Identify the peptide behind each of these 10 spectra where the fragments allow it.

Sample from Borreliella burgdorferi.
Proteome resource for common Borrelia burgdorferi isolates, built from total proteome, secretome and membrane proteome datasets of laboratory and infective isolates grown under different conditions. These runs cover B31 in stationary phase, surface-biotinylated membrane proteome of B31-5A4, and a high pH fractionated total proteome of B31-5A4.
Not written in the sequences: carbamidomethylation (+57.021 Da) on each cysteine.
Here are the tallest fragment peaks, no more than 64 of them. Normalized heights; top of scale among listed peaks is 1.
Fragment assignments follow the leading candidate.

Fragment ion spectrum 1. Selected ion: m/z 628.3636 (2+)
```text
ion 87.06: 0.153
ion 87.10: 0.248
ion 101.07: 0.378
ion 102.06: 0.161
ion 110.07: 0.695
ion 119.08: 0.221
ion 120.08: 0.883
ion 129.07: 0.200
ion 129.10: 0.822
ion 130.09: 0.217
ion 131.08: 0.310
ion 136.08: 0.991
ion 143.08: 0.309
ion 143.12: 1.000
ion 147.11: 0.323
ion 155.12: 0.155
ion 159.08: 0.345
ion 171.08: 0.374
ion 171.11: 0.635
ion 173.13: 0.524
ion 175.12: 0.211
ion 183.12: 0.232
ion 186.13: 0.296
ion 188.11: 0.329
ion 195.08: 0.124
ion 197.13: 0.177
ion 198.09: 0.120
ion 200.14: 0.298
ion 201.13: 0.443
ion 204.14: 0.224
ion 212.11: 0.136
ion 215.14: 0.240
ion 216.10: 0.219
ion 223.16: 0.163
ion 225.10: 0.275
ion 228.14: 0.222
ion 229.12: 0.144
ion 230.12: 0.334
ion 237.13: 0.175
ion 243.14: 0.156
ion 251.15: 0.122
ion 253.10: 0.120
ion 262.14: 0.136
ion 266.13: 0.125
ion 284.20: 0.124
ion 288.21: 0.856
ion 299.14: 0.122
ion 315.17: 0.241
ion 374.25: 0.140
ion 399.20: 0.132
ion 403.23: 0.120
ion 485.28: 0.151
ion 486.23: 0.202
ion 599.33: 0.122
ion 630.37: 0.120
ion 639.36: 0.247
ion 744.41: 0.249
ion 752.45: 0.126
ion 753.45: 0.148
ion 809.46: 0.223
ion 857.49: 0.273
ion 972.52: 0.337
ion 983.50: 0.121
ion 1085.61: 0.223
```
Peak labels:
147.11	y1 +K
204.14	y2 +G
744.41	y7
972.52	y9 +IN[+0.9840]
1085.61	y10 +I
171.11	b1 +[+42.0106]-K
284.20	b2 +I
753.45	b6
129.10	y1-18
130.09	y1-17
186.13	y2-18
315.17	y3-18
485.28	y5-18
243.14	y5-18^2
599.33	y6-17
143.12	a1
101.07	immonium Q
102.06	immonium E
Rank 1: [+42.0106]-KIIN[+0.9840]QLGIEGK (90%); or [+42.0106]-KIINQ[+0.9840]LGIEGK (5%)
The site of the modification is ambiguous.

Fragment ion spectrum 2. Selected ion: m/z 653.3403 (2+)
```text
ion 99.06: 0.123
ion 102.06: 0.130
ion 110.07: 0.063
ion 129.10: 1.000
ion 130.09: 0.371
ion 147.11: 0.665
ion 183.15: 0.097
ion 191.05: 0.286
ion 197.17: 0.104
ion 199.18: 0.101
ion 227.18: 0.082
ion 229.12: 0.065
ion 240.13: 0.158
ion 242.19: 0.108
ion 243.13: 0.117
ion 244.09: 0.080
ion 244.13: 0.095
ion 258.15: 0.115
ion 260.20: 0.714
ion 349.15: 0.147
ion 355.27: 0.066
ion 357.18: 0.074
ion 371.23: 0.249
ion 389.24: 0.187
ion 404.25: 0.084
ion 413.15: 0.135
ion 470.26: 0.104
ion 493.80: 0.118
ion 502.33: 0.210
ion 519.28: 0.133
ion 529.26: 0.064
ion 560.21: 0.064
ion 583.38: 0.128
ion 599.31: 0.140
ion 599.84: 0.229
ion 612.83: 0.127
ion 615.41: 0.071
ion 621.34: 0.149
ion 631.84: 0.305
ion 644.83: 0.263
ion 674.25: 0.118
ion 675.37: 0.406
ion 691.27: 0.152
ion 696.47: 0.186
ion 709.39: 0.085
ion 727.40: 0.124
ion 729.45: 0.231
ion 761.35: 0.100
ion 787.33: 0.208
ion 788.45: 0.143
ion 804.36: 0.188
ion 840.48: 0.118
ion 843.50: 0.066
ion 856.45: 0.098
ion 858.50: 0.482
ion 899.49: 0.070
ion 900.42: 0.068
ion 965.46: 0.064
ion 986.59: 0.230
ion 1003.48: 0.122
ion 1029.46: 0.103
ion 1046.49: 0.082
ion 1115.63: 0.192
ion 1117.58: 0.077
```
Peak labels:
147.11	y1 +K
260.20	y2 +I
389.24	y3 +E
502.33	y4 +L
615.41	y5 +I
729.45	y6 +N
858.50	y7 +E
986.59	y8 +K
493.80	y8^2
1115.63	y9 +E
129.10	y1-18
130.09	y1-17
242.19	y2-18
371.23	y3-18
840.48	y7-18
357.18	internal ENI
470.26	internal ENIL
102.06	immonium E
Rank 1: [+42.0106]-M[+15.9949]EKENILEIK with an M+1 precursor (90%)

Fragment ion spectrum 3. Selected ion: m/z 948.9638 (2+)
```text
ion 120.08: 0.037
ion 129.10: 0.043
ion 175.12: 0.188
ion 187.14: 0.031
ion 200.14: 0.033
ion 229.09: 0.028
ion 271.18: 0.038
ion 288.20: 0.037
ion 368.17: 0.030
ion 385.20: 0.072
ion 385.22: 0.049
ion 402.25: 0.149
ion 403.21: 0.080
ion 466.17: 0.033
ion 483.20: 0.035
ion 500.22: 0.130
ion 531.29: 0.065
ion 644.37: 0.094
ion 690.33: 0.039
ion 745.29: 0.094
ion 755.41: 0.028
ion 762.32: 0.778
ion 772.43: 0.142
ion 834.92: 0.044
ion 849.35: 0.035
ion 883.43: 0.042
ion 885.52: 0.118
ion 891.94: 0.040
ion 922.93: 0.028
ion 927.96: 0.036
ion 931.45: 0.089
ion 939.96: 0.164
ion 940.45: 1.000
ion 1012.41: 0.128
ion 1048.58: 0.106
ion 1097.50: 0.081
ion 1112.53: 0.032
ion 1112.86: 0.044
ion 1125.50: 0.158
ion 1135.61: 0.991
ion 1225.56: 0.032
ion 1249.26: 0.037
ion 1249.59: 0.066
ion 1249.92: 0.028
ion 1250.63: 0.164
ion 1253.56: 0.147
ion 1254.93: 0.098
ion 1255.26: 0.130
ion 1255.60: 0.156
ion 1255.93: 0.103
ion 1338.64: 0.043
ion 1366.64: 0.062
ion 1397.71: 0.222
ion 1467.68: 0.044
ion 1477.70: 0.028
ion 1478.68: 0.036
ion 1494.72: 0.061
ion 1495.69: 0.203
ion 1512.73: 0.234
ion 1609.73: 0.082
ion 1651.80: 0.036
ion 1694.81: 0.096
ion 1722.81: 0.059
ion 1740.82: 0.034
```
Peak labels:
175.12	y1 +R
288.20	y2 +L
402.25	y3 +N
531.29	y4 +E
644.37	y5 +L
772.43	y6 +Q
885.52	y7 +I
1048.58	y8 +Y
1135.61	y9 +S
1250.63	y10 +N[+0.9840]
1397.71	y11 +F
1512.73	y12 +D
834.92	y13^2 +R
891.94	y14^2 +N
229.09	b2 +NN
385.20	b3 +R
500.22	b4 +D
762.32	b6 +FN[+0.9840]
849.35	b7 +S
1012.41	b8 +Y
1125.50	b9 +I
1253.56	b10 +Q
1366.64	b11 +L
1495.69	b12 +E
1609.73	b13 +N
1722.81	b14 +L
271.18	y2-17
385.22	y3-17
755.41	y6-17
1494.72	y12-18
1651.80	y13-17
883.43	y14-17^2
368.17	b3-17
483.20	b4-17
745.29	b6-17
1097.50	a9
1225.56	a10
1338.64	a11
1467.68	a12
1694.81	a14
939.96	prec-18^2
940.45	prec-17^2
120.08	immonium F
Rank 1: NNRDFN[+0.9840]SYIQLENLR (99%)

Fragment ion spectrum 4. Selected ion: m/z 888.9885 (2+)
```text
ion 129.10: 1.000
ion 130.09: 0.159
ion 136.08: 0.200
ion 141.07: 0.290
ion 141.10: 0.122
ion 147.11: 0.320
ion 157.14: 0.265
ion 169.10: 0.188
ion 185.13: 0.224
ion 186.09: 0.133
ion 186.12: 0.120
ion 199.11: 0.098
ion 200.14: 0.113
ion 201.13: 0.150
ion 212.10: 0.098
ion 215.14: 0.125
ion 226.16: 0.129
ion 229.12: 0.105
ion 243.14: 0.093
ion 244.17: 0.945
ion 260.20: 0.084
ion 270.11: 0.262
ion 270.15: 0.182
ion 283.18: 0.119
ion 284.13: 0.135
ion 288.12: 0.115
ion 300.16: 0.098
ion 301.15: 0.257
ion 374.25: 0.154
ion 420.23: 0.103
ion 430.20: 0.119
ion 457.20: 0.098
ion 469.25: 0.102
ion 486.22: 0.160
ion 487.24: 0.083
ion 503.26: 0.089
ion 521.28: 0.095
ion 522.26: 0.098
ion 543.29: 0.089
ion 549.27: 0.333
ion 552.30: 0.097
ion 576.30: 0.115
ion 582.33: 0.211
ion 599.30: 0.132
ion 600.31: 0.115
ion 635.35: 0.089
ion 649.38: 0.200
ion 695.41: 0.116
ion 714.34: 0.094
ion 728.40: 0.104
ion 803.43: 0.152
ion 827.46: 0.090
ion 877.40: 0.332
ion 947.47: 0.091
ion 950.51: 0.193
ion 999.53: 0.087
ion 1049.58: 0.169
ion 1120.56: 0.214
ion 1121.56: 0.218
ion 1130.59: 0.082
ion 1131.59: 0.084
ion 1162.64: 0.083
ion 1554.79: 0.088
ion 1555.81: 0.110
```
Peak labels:
147.11	y1 +K
260.20	y2 +I
374.25	y3 +N
576.30	y5 +SD
803.43	y8 +GGL
950.51	y9 +F
1049.58	y10 +V
1162.64	y11 +I
695.41	y13^2 +VQ
186.12	b2 +KG
301.15	b3 +N[+0.9840]
728.40	b7
827.46	b8 +V
129.10	y1-18
130.09	y1-17
169.10	b2-17
284.13	b3-17
469.25	b5-18
430.20	internal N[+0.9840]SVQ
Rank 1: KGN[+0.9840]SVQIVFGGLSDNIK (98%)

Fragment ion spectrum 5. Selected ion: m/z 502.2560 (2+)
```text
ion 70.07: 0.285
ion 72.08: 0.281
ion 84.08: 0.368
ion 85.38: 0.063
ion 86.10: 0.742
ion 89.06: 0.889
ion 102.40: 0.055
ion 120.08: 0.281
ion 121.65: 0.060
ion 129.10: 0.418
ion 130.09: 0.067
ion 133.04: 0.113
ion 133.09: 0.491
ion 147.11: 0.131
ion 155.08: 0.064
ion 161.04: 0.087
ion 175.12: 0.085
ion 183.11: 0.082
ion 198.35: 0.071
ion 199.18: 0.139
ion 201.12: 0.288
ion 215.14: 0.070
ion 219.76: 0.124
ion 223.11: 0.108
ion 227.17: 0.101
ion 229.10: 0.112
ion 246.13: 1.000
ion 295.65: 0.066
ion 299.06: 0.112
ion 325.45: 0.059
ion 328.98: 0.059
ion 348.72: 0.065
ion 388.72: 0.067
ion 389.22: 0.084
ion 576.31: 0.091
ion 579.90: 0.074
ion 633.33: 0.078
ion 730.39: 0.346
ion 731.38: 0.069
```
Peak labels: none
Rank 1: no reliable match

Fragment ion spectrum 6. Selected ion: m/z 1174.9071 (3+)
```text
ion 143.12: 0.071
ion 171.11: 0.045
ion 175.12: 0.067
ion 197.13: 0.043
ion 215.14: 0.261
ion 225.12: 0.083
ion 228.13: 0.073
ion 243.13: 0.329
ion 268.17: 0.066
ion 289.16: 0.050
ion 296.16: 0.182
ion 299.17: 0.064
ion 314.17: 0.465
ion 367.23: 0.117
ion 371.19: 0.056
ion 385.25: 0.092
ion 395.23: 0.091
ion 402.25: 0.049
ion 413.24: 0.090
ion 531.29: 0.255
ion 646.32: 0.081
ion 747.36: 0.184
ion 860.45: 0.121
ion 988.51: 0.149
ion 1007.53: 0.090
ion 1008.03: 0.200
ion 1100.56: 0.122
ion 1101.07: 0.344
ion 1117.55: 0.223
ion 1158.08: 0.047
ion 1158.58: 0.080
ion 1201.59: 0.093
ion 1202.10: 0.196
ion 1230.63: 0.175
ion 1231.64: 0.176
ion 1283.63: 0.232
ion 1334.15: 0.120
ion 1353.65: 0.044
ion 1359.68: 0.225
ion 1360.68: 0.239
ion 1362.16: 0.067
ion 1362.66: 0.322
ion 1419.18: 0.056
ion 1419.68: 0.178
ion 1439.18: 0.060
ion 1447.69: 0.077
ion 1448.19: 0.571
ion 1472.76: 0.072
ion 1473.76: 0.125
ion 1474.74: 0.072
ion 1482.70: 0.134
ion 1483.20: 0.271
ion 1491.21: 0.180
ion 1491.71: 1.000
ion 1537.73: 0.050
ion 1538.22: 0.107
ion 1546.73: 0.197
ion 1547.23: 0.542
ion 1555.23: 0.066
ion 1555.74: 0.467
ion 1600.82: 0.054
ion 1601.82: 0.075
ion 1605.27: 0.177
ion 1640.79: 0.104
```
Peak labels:
175.12	y1 +R
289.16	y2 +N
402.25	y3 +I
531.29	y4 +E
646.32	y5 +D
747.36	y6 +T
860.45	y7 +L
988.51	y8 +Q
1117.55	y9 +E
1230.63	y10 +I
1359.68	y11 +E
1472.76	y12 +I
1601.82	y13 +Q[+0.9840]
1008.03	y17^2
1101.07	y19^2 +AD
1158.58	y20^2 +D
1202.10	y21^2 +S
1283.63	y22^2 +Y
1334.15	y23^2 +T
1362.66	y24^2 +G
1419.68	y25^2 +N
1448.19	y26^2 +G
1491.71	y27^2 +S
1555.74	y28^2 +Q
1605.27	y29^2 +V
1640.79	y30^2 +A
243.13	b2 +EL
314.17	b3 +A
413.24	b4 +V
1439.18	b27^2
1353.65	y24-18^2
1482.70	y27-18^2
1483.20	y27-17^2
1546.73	y28-18^2
1547.23	y28-17^2
225.12	b2-18
296.16	b3-18
395.23	b4-18
215.14	a2
385.25	a4
143.12	internal AV-28
171.11	internal AV
228.13	internal VQ
299.17	internal AVQ
371.19	internal IEQ
1231.64	y10+i
1360.68	y11+i
1473.76	y12+i
1474.74	y12+2i
Rank 1: ELAVQSGNGTYSDADRGSIQ[+0.9840]IEIEQLTDEINR (85%)

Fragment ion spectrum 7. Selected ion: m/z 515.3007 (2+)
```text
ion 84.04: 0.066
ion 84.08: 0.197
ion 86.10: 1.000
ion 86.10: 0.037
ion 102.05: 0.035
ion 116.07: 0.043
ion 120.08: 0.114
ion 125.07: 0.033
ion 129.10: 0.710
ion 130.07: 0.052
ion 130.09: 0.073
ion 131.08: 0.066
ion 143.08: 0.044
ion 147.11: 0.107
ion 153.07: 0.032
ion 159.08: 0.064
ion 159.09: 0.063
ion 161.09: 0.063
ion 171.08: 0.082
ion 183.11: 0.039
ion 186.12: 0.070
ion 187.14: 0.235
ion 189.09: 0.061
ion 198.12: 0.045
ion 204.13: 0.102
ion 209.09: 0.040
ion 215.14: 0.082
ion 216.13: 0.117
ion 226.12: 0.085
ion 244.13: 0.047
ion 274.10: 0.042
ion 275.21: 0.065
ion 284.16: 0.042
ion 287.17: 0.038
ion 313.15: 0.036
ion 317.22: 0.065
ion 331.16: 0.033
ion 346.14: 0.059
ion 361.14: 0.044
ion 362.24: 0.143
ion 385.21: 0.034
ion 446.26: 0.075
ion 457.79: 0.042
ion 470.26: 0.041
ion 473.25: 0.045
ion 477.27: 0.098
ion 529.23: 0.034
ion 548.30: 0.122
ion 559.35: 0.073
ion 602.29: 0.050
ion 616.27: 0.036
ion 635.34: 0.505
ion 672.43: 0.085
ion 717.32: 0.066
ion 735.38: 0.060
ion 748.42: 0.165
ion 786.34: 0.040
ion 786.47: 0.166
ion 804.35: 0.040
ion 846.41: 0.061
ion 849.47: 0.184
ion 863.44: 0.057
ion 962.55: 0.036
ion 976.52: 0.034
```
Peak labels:
147.11	y1 +K
204.13	y2 +G
317.22	y3 +I
446.26	y4 +E
559.35	y5 +L
672.43	y6 +L
786.47	y7 +N
244.13	b2 +KN[+0.9840]
129.10	y1-18
130.09	y1-17
186.12	y2-18
226.12	b2-18
284.16	b5-17^2
216.13	a2
470.26	internal NLLE
84.04	immonium E-18
84.08	immonium K-17
86.10	immonium L/I
102.05	immonium E
Rank 1: KN[+0.9840]NLLEIGK (98%)

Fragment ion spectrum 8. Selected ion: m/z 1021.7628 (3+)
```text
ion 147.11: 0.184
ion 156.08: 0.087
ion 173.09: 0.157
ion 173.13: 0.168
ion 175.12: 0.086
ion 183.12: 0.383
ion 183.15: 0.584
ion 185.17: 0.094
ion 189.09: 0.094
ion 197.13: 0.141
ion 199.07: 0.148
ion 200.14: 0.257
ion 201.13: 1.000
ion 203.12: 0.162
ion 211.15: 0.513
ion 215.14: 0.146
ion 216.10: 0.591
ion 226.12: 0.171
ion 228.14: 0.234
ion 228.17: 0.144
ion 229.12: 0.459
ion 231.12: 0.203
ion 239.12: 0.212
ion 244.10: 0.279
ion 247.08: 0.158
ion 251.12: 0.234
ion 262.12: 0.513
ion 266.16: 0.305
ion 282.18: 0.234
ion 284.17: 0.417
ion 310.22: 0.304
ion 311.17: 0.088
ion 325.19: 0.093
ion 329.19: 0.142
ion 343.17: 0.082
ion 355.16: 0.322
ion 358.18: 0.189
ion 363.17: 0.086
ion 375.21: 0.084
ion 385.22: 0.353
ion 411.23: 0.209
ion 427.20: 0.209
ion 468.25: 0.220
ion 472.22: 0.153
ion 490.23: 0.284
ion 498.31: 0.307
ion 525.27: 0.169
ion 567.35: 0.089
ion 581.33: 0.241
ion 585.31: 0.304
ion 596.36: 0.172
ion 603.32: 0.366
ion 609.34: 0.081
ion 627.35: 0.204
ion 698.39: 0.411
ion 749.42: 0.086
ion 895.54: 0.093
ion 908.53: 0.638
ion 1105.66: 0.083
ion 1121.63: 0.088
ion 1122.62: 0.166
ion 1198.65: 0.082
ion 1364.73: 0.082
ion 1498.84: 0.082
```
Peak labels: none
Rank 1: no peptide assigned

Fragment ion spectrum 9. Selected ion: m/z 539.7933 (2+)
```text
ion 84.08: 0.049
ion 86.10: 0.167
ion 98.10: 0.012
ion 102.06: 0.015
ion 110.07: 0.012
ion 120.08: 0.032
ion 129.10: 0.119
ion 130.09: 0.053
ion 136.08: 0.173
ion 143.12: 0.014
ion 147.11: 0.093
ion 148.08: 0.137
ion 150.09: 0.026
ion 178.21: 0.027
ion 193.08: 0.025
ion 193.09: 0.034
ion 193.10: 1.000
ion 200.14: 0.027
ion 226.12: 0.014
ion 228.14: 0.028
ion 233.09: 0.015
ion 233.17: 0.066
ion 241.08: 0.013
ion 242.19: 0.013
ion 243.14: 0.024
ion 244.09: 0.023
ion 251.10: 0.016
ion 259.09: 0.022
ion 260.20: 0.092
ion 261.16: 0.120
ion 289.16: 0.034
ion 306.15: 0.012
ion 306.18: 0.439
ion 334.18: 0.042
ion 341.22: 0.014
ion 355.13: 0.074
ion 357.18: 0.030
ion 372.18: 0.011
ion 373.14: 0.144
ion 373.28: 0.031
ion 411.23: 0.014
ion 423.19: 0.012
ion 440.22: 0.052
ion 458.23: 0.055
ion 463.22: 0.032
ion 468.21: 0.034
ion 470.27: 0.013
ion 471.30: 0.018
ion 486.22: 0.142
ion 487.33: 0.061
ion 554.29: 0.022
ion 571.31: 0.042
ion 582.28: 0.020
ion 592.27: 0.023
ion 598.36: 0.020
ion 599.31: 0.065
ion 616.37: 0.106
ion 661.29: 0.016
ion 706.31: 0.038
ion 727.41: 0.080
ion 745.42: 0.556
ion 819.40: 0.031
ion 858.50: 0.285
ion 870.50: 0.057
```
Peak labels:
147.11	y1 +K
260.20	y2 +I
373.28	y3 +L
745.42	y6 +N[+0.9840]EQ
334.18	b3 +VFS
706.31	b6 +N[+0.9840]EQ
819.40	b7 +L
129.10	y1-18
130.09	y1-17
242.19	y2-18
727.41	y6-18
306.18	a3
355.13	internal N[+0.9840]EQ-18
373.14	internal N[+0.9840]EQ
486.22	internal N[+0.9840]EQL
84.08	immonium K-17
86.10	immonium L/I
102.06	immonium E
120.08	immonium F
Rank 1: VFSN[+0.9840]EQLIK (65%); or VFSNEQ[+0.9840]LIK (20%); or VFSEN[+0.9840]QLIK (10%)

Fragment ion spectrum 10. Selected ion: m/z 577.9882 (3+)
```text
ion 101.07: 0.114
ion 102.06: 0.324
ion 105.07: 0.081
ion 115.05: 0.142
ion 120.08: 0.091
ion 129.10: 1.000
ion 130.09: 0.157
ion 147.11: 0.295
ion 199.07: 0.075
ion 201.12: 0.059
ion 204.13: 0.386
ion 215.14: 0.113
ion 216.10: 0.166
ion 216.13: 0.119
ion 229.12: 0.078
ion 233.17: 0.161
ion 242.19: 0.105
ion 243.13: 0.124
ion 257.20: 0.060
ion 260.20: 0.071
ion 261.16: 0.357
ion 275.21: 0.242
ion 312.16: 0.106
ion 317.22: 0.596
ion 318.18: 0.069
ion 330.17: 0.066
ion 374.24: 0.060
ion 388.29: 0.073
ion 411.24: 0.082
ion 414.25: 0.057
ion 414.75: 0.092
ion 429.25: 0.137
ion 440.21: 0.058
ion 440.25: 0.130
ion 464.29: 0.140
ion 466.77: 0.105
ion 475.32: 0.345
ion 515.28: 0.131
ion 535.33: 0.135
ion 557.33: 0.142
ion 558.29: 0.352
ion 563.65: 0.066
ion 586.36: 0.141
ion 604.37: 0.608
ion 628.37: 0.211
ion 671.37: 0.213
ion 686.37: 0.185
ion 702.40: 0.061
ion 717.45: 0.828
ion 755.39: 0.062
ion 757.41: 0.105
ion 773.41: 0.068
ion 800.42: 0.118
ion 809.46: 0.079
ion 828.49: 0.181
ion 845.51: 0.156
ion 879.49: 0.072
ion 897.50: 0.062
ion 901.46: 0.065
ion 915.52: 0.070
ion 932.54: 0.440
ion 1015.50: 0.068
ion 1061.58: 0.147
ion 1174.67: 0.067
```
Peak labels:
147.11	y1 +K
275.21	y2 +K
388.29	y3 +L
475.32	y4 +S
604.37	y5 +E
717.45	y6 +L
845.51	y7 +Q
932.54	y8 +S
466.77	y8^2
1061.58	y9 +E
1174.67	y10 +L
809.46	y14^2
129.10	y1-18
130.09	y1-17
257.20	y2-18
586.36	y5-18
828.49	y7-17
414.25	y7-18^2
414.75	y7-17^2
915.52	y8-17
312.16	b3-17
330.17	internal LES
101.07	immonium Q
102.06	immonium E
Rank 1: [+42.0106]-ASKVELESQLESLKK with an M+1 precursor (99%)